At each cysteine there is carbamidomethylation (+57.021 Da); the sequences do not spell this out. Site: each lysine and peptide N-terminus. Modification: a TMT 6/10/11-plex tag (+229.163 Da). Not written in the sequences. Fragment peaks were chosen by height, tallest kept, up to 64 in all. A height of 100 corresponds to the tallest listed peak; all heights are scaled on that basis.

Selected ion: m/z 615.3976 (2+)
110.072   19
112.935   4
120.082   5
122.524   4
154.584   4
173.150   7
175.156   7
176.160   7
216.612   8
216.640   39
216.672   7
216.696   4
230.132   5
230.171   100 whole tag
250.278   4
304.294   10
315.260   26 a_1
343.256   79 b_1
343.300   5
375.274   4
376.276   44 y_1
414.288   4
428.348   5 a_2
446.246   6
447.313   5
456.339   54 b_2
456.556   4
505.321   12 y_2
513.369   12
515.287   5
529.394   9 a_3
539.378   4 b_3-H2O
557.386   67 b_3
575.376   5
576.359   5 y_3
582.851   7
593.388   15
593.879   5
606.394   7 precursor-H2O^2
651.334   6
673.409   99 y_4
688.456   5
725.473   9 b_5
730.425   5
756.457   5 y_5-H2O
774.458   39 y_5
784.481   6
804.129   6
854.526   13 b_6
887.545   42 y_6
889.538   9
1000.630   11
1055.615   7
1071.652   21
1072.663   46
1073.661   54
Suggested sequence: LLTPAEK [very strong, 99%]
Modified residues: only the fixed ones
Formula: C51[13C]8H102N10[15N]2O15
Calculated monoisotopic mass: 1228.7797 Da
Error: +0.8 ppm
Bonds covered: 6 of 6
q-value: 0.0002
Protein match: BRO1 domain-containing protein BROX (Brox, Q4V8K5)
Residues: 165-171
Species: Rattus norvegicus
Measured neutral mass: 1228.781 Da
Residues whose order the peaks leave open: none

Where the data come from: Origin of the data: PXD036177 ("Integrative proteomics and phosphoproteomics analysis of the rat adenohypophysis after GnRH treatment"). Origin (species): Rattus norvegicus. Conditions of this sample: material: adenohypophysis; multiplexed conditions: negative control and GnRH (gonadorelin) treated. Peptides were generated by digestion with trypsin. Acquisition: HCD on Q Exactive HF.